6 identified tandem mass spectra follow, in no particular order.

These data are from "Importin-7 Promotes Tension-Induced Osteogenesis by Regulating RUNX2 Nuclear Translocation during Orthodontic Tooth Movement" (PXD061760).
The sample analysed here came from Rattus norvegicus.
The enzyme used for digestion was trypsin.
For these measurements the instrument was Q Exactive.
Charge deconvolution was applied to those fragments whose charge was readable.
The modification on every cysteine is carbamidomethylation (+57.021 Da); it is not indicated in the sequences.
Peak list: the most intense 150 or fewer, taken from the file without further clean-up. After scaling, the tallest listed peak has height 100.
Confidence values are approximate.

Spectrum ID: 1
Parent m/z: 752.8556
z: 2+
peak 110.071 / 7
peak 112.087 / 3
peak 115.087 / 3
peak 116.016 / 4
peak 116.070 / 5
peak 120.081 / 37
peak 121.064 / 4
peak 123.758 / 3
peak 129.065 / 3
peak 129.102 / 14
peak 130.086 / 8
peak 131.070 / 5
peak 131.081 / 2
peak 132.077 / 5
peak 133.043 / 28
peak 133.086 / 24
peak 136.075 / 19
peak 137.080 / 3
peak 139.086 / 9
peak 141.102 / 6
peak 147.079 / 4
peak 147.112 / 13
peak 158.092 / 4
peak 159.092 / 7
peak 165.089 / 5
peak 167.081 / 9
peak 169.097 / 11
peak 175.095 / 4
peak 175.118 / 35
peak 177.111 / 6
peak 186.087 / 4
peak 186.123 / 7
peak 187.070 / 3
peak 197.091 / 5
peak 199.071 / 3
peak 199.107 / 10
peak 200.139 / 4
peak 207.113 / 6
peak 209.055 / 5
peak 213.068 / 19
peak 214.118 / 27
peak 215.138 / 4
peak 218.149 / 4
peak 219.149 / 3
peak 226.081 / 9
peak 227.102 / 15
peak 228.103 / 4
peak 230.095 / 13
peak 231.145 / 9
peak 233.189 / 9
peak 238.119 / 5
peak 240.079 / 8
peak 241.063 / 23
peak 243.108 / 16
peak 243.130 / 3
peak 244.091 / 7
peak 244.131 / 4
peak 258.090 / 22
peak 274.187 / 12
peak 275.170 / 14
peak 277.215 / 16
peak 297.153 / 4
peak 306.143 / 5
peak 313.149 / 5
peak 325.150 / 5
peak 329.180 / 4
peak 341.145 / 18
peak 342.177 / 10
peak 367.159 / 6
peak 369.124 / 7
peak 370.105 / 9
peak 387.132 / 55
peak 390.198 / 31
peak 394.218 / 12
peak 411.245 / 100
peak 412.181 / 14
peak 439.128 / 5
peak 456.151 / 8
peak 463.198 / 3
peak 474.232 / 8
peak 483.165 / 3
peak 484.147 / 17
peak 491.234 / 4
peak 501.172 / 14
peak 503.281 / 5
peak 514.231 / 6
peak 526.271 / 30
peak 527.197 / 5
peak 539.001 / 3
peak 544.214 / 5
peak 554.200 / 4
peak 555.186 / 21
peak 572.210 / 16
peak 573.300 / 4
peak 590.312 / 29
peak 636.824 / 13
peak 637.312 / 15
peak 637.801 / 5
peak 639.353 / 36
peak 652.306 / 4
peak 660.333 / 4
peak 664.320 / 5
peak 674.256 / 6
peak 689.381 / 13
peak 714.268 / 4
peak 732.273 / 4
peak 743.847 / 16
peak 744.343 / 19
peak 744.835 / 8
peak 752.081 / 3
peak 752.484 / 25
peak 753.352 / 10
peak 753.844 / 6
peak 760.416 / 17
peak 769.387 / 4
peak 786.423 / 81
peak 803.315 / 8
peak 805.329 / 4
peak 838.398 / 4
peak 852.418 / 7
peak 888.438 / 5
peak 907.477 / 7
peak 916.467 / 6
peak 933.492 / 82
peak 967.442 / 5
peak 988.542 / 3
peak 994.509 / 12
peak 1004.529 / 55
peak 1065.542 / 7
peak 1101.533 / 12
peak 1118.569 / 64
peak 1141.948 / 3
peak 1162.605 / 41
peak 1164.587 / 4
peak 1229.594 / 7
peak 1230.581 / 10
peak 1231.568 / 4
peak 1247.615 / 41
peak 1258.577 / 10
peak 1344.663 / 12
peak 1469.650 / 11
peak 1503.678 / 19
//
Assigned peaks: 175.118 y1 +R, 274.187 y2 +V, 411.245 y3 +H, 526.271 y4 +D, 639.353 y5 +L, 786.423 y6 +F, 933.492 y7 +F, 1004.529 y8 +A, 1118.569 y9 +N, 1247.615 y10 +E, 1344.663 y11 +P, 258.090 b2 +CP, 387.132 b3 +E, 501.172 b4 +N, 572.210 b5 +A, 158.092 y1-17, 394.218 y3-17, 916.467 y7-17, 1101.533 y9-17, 1229.594 y10-18, 1230.581 y10-17, 664.320 y11-17^2+, 240.079 b2-18, 369.124 b3-18, 483.165 b4-18, 484.147 b4-17, 554.200 b5-18, 555.186 b5-17, 133.043 a1, 230.095 a2, 544.214 a5, 743.847 precursor-18^2+, 744.343 precursor-17^2+, 186.087 NA internal, 199.107 PE-28 internal, 226.081 EN-18 internal, 227.102 PE internal, 244.091 EN internal, 341.145 PEN internal, 412.181 PENA internal, 110.071 Imm-H, 112.087 Imm-R-17, 120.081 Imm-F, 228.103 PE internal iso1
Best candidate: CPENAFFLDHVR
Estimated probability: 99%
Alternative assignments: nothing close
Chemical formula: C67H97N19O19S
Calculated monoisotopic mass: 1503.6929 Da
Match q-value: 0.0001
Precursor neutral mass: 1503.697 Da

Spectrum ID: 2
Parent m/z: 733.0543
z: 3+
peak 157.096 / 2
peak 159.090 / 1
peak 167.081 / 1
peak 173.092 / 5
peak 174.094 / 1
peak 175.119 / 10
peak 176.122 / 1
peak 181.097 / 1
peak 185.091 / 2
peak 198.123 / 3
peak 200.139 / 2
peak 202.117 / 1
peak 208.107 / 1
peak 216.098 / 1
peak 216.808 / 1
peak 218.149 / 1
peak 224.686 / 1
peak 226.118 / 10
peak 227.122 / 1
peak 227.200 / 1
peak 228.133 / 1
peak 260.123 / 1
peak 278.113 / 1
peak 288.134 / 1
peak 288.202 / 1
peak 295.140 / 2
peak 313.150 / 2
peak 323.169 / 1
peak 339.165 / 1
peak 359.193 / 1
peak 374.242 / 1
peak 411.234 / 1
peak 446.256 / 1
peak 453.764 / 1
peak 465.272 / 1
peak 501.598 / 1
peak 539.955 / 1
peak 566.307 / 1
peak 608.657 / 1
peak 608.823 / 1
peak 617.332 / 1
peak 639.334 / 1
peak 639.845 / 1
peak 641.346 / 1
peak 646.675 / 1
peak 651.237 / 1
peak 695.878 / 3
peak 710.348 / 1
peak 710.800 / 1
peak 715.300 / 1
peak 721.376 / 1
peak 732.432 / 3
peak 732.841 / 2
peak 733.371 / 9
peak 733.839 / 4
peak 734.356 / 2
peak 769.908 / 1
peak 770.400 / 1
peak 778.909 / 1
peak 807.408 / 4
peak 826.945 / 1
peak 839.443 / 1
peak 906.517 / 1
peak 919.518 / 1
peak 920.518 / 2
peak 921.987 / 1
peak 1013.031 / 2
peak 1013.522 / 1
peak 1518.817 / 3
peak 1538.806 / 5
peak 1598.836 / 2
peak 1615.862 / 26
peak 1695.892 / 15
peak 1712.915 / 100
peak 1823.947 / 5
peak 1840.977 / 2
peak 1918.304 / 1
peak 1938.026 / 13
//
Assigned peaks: 175.119 y1 +R, 639.334 y11^2+, 1518.817 y13 +QL, 1615.862 y14 +P, 1712.915 y15 +P, 1840.977 y16 +Q, 1938.026 y17 +P, 1013.031 y18^2+ +S, 173.092 b2 +TA, 260.123 b3 +S, 695.878 b13^2+, 1598.836 y14-17, 1695.892 y15-17, 1823.947 y16-17, 339.165 b4-18, 157.096 SP-28 internal, 167.081 SP-18 internal, 185.091 SP internal, 198.123 PQ-28 internal, 200.139 NL-28 internal, 226.118 PQ internal, 228.133 NL internal, 295.140 SPQ-18 internal, 313.150 SPQ internal, 323.169 PQP internal, 174.094 b2 iso1, 176.122 y1 iso1, 227.122 PQ internal iso1
Best candidate: TASPQPPQLSNLRPPSHVDR
Estimated probability: 90%
Alternative assignments: nothing close
Chemical formula: C94H153N31O30
Calculated monoisotopic mass: 2196.1400 Da
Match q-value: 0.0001
Precursor neutral mass: 2196.141 Da

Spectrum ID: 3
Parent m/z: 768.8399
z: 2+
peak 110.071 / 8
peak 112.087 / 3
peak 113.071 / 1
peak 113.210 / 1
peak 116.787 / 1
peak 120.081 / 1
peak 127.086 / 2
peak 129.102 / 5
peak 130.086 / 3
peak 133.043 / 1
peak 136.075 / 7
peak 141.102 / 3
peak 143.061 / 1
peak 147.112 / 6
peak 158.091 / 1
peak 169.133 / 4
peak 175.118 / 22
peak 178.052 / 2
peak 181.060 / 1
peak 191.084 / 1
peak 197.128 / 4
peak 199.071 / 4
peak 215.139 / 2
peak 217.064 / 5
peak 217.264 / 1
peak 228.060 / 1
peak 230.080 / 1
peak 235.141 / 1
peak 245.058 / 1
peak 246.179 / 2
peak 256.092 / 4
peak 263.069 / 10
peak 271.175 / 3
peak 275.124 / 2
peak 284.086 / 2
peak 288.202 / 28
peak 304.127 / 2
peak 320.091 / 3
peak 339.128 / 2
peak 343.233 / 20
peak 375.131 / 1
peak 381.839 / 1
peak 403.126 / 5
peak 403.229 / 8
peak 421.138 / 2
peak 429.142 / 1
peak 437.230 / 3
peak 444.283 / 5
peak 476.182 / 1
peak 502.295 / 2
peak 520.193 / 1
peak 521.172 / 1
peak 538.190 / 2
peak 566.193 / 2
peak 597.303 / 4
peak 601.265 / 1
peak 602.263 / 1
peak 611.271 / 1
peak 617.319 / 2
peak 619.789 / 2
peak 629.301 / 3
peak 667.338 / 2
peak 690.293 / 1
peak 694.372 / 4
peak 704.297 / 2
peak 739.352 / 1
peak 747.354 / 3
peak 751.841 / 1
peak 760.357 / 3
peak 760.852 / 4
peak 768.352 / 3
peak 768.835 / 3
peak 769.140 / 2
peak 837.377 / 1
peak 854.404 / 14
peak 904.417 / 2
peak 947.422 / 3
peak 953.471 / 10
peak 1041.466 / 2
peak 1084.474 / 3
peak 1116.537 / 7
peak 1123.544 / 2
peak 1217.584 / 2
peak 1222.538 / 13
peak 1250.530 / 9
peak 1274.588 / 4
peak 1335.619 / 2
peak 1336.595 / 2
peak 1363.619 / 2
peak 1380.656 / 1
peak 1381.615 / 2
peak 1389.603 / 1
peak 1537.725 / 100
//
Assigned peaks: 147.112 y1 +K, 246.179 y2 +V, 343.233 y3 +P, 444.283 y4 +T, 694.372 y6 +SY, 854.404 y7 +C, 953.471 y8 +V, 1116.537 y9 +Y, 1217.584 y10 +T, 263.069 b2 +M(ox)D, 320.091 b3 +G, 421.138 b4 +T, 129.102 y1-18, 130.086 y1-17, 837.377 y7-17, 199.071 b2-64, 245.058 b2-18, 256.092 b3-64, 403.126 b4-18, 566.193 b5-18, 768.835 precursor^2+, 133.043 Imm-C(cam), 136.075 Imm-Y
Best candidate: M(ox)DGTYVCSYTPVK
Estimated probability: 99%
Alternative assignments: nothing close
Chemical formula: C66H101N15O23S2
Calculated monoisotopic mass: 1535.6636 Da
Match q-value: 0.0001
Precursor neutral mass: 1535.665 Da

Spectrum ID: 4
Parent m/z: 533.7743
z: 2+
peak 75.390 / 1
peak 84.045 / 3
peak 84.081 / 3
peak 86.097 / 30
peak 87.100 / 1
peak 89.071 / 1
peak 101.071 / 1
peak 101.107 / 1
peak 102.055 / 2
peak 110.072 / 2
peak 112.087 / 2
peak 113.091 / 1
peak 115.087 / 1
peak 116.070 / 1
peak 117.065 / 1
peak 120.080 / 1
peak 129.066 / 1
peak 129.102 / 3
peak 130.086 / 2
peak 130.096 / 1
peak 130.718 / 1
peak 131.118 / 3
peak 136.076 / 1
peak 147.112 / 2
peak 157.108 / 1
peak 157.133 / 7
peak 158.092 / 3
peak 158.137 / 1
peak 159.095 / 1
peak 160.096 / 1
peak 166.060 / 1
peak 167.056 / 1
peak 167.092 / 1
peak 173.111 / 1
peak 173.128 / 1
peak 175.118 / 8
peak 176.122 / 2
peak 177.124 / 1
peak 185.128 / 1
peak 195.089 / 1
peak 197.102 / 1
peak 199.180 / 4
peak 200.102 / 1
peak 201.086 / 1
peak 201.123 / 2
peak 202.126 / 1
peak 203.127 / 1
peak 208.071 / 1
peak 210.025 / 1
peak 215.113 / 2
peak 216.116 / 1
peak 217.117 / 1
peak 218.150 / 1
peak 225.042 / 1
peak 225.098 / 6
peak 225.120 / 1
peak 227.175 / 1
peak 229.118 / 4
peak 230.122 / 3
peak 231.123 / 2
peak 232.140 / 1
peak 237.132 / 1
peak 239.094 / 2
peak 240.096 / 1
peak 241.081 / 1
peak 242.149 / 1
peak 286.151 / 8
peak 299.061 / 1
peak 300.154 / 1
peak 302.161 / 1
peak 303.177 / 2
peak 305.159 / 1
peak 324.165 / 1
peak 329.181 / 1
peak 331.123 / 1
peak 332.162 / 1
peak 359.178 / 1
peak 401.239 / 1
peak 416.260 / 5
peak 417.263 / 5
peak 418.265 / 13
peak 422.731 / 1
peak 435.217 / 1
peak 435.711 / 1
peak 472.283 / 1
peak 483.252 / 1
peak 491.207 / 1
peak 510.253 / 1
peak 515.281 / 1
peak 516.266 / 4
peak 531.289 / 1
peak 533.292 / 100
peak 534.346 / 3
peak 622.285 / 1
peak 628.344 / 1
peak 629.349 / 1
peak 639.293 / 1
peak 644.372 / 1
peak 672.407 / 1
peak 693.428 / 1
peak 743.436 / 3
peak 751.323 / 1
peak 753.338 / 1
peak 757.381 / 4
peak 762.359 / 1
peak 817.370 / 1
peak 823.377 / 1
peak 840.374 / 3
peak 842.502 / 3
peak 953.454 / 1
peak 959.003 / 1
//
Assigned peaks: 147.112 y1 +K, 218.150 y2 +A, 510.253 y4 +YE, 639.293 y5 +E, 753.338 y6 +N, 840.374 y7 +S, 953.454 y8 +L, 227.175 b2 +IL, 129.102 y1-18, 130.086 y1-17, 201.123 y2-17, 329.181 y3-18, 199.180 a2, 331.123 SNE internal, 84.045 Imm-E-18, 84.081 Imm-K-17, 86.097 Imm-L/I, 101.107 Imm-K, 102.055 Imm-E, 136.076 Imm-Y, 87.100 Imm-L/I iso1
Best candidate: ILSNEYEAK
Estimated probability: 99%
Alternative assignments: nothing close
Chemical formula: C47H75N11O17
Calculated monoisotopic mass: 1065.5342 Da
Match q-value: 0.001
Precursor neutral mass: 1065.534 Da

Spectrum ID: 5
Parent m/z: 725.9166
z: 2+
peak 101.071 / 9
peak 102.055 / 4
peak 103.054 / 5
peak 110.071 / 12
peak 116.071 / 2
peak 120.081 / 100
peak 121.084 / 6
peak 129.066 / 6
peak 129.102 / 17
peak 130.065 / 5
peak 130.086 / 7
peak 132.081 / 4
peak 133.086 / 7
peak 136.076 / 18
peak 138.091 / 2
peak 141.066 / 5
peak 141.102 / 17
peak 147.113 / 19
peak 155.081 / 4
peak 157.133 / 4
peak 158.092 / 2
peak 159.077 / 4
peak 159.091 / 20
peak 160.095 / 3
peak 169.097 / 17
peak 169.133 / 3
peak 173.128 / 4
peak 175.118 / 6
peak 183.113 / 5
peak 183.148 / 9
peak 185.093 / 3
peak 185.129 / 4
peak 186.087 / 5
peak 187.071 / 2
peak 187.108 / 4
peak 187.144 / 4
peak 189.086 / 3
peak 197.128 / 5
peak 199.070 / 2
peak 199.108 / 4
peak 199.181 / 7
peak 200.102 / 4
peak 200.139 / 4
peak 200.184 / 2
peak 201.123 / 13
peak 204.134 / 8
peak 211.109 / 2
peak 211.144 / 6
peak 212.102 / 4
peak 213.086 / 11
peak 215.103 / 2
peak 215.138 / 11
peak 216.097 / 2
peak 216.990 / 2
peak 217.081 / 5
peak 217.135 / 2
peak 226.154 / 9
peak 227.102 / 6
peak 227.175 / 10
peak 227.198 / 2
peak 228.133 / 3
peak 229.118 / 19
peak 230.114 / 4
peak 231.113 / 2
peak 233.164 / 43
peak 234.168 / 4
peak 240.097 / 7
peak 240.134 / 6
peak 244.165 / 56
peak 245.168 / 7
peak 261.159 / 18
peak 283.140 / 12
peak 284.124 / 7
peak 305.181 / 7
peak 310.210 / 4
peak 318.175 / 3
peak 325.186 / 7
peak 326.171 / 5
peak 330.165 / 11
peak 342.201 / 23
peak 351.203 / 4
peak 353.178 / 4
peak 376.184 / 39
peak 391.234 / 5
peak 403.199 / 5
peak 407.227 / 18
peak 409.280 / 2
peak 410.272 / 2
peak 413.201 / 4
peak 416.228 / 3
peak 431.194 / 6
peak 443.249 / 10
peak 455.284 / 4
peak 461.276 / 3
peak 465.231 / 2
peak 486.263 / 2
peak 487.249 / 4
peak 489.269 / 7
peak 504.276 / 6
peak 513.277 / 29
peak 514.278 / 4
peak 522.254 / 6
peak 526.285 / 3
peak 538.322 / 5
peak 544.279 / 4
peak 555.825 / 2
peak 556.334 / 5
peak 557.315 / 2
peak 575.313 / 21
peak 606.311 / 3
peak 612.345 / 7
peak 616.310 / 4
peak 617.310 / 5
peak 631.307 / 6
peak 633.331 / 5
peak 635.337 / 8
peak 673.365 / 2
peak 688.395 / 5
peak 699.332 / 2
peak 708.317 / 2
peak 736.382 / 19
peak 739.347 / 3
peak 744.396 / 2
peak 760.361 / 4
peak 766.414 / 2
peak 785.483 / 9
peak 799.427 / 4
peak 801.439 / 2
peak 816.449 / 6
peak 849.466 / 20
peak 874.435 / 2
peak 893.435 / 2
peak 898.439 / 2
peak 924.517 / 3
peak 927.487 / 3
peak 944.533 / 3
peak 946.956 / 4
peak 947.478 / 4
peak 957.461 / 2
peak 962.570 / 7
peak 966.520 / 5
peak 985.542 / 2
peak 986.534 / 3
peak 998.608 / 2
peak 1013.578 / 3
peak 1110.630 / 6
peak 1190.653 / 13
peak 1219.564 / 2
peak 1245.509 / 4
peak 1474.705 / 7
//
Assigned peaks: 147.113 y1 +K, 244.165 y2 +P, 407.227 y3 +Y, 522.254 y4 +D, 635.337 y5 +L, 736.382 y6 +T, 849.466 y7 +L, 538.322 y9^2+ +LL, 1190.653 y10 +D, 261.159 b2 +FL, 376.184 b3 +D, 489.269 b4 +L, 129.102 y1-18, 130.086 y1-17, 226.154 y2-18, 944.533 y8-18, 233.164 a2, 461.276 a4, 187.144 LT-28 internal, 197.128 LT-18 internal, 199.181 LL-28 internal, 201.123 LD-28 internal, 215.138 LT internal, 227.175 LL internal, 229.118 LD internal, 330.165 TLD internal, 342.201 LDL internal, 443.249 LTLD internal, 455.284 LDLL internal, 120.081 Imm-F, 136.076 Imm-Y, 121.084 Imm-F iso1, 200.184 LL-28 internal iso1, 234.168 a2 iso1, 245.168 y2 iso1
Best candidate: FLDLLLTLDYPK
Estimated probability: 99%
Alternative assignments: nothing close
Chemical formula: C71H111N13O19
Calculated monoisotopic mass: 1449.8119 Da
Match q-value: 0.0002
Precursor neutral mass: 1449.819 Da

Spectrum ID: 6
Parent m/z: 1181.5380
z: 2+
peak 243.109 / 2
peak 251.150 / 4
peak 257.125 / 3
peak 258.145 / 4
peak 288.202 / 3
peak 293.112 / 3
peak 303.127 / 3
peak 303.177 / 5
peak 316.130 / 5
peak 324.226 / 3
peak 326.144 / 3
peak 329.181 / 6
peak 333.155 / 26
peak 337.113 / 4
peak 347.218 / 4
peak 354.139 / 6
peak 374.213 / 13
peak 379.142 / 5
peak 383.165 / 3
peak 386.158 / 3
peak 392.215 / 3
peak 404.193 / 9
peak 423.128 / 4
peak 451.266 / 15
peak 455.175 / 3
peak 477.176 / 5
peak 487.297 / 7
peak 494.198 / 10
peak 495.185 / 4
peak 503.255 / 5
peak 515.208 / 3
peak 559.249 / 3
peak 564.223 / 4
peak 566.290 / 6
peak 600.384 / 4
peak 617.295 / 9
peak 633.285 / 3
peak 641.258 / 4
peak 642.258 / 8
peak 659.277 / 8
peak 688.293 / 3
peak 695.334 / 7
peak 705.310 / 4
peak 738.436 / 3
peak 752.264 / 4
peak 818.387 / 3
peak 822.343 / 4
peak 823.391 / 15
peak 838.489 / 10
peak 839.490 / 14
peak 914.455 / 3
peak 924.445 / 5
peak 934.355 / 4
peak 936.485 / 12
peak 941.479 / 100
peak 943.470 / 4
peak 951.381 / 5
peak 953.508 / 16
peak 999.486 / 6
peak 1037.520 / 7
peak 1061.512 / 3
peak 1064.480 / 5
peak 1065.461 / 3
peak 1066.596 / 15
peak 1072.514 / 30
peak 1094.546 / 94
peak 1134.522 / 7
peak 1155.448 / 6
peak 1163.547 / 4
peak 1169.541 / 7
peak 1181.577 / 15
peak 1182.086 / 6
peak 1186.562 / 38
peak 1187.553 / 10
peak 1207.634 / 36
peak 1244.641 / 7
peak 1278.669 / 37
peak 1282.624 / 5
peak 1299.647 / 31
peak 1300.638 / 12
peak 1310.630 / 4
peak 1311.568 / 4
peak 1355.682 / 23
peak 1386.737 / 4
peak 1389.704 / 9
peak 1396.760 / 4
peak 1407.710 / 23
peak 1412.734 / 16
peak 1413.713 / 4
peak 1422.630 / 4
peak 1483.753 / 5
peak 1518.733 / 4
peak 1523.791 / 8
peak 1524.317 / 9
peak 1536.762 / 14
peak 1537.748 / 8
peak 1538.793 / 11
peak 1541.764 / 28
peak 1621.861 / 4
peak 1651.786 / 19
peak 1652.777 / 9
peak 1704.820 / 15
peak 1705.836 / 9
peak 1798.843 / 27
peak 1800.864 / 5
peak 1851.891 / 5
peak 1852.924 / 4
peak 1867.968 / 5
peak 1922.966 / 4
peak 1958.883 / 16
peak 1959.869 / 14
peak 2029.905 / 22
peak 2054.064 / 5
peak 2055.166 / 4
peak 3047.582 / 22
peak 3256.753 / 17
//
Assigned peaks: 288.202 y2 +LR, 451.266 y3 +Y, 566.290 y4 +D, 695.334 y5 +E, 823.391 y6 +Q, 936.485 y7 +I, 1037.520 y8 +T, 1094.546 y9 +G, 1207.634 y10 +I, 1278.669 y11 +A, 1407.710 y12 +E, 1536.762 y13 +E, 1651.786 y14 +D, 1798.843 y15 +F, 1958.883 y16 +C, 2029.905 y17 +A, 333.155 b3 +NAF, 404.193 b4 +A, 564.223 b5 +C, 1155.448 b10, 1389.704 y12-18, 1518.733 y13-18, 316.130 b3-17, 379.142 FAC internal, 1652.777 y14 iso1
Best candidate: NAFACFDEEAIGTIQEDYLR
Estimated probability: 99%
Alternative assignments: nothing close
Chemical formula: C103H152N26O36S
Calculated monoisotopic mass: 2361.0583 Da
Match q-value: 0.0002
Precursor neutral mass: 2361.061 Da